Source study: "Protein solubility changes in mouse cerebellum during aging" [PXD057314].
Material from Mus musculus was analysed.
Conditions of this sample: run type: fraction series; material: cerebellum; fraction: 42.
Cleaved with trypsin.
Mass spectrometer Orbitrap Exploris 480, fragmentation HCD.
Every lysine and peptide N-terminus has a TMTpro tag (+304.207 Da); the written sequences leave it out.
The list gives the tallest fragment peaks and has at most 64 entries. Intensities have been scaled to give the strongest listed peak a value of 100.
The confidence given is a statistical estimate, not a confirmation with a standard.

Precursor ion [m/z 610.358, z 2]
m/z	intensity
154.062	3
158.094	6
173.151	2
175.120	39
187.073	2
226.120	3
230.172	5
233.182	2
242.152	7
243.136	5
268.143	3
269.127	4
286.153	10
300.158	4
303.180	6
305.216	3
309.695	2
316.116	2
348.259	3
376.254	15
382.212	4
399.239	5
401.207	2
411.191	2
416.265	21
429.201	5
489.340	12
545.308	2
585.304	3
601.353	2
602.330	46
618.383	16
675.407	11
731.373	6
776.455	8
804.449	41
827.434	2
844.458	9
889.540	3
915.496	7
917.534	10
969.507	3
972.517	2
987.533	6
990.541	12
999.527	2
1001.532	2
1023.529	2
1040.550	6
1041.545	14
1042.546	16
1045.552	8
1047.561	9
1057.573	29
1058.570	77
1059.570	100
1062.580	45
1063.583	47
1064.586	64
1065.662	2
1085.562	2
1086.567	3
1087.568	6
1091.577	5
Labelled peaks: 175.12 y1, 303.18 y2, 416.27 y3, 545.31 y4, 602.33 y5, 731.37 y6, 844.46 y7, 376.25 b1, 489.34 b2, 618.38 b3, 675.41 b4, 804.45 b5, 917.53 b6, 158.09 y1-NH3, 286.15 y2-NH3, 399.24 y3-NH3, 585.30 y5-NH3, 827.43 y7-NH3, 348.26 a1, 776.46 a5, 889.54 a6, 601.35 precursor-H2O^2, 300.16 internal-LEG, 316.12 internal-EGE, 429.20 internal-LEGE, 305.22 whole tag
Ranked matches:
1) ALEGELQR (confidence 99%)
Mods: only the fixed ones; Chemical formula: C46[13C]7H91N13[15N]2O17; Monoisotopic mass: 1218.6893 Da; Cleavages seen: 7 of 7; From protein: Rootletin (Crocc, Q8CJ40); Species: Mus musculus; Order not shown by the fragments: none